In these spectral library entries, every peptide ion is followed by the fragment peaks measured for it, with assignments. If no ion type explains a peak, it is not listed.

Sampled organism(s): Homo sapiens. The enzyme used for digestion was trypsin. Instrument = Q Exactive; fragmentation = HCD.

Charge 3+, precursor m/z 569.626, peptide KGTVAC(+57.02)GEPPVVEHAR
84.045 ; intensité 32 = E-18 immonium
84.082 ; intensité 58 = K-17 immonium
102.056 ; intensité 51 = E immonium
110.072 ; intensité 23 = H immonium
133.043 ; intensité 18 = C(cam) immonium
167.118 ; intensité 8 = int. PP-28
169.134 ; intensité 50 = int. PV-28
175.119 ; intensité 54 = y1
186.124 ; intensité 10 = b2
187.072 ; intensité 21 = int. GE
192.112 ; intensité 9 = y3^2
195.114 ; intensité 9 = int. PP
197.129 ; intensité 29 = int. PV
218.060 ; intensité 11 = int. C(+57.02)G
232.075 ; intensité 12 = int. AC(+57.02)
246.157 ; intensité 16 = y2
249.098 ; intensité 8 = int. EH-18
267.109 ; intensité 8 = int. EH
294.182 ; intensité 9 = int. PPV
347.103 ; intensité 19 = int. C(+57.02)GE
368.229 ; intensité 8 = b4-18
383.216 ; intensité 49 = y3
386.241 ; intensité 20 = b4
404.227 ; intensité 44 = y7^2
418.141 ; intensité 9 = int. AC(+57.02)GE
452.754 ; intensité 44 = y8^2
512.258 ; intensité 45 = y4
611.327 ; intensité 100 = y5
617.309 ; intensité 13 = b6
674.332 ; intensité 18 = b7
710.394 ; intensité 42 = y6
775.375 ; intensité 9 = a8
785.358 ; intensité 10 = b8-18
803.371 ; intensité 48 = b8
807.447 ; intensité 94 = y7
904.497 ; intensité 29 = y8
ID confidence: confident, 99%

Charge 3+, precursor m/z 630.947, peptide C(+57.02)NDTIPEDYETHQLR
133.043 ; intensité 29 = a1
136.076 ; intensité 28 = Y immonium
175.119 ; intensité 39 = y1
199.108 ; intensité 48 = int. PE-28
217.082 ; intensité 7 = int. DT
227.103 ; intensité 34 = int. PE
230.079 ; intensité 13 = int. ND
239.114 ; intensité 7 = int. TH
258.054 ; intensité 29 = b2-17
275.080 ; intensité 30 = b2
277.165 ; intensité 14 = y4^2
288.203 ; intensité 21 = y2
327.690 ; intensité 12 = y5^2
342.130 ; intensité 67 = int. PED
373.082 ; intensité 19 = b3-17
390.106 ; intensité 28 = b3
416.262 ; intensité 32 = y3
473.145 ; intensité 41 = b4-18
474.131 ; intensité 23 = b4-17
491.152 ; intensité 23 = b4
505.190 ; intensité 13 = int. PEDY
553.324 ; intensité 55 = y4
586.769 ; intensité 6 = y9-18^2
595.781 ; intensité 6 = y9^2
644.301 ; intensité 100 = y10^2
654.370 ; intensité 96 = y5
765.404 ; intensité 17 = y6-18
783.412 ; intensité 55 = y6
946.473 ; intensité 74 = y7
1044.477 ; intensité 13 = y8-17
1061.504 ; intensité 97 = y8
1172.545 ; intensité 10 = y9-18
1173.529 ; intensité 15 = y9-17
1190.541 ; intensité 60 = y9
1287.599 ; intensité 89 = y10
ID confidence: confident, 99%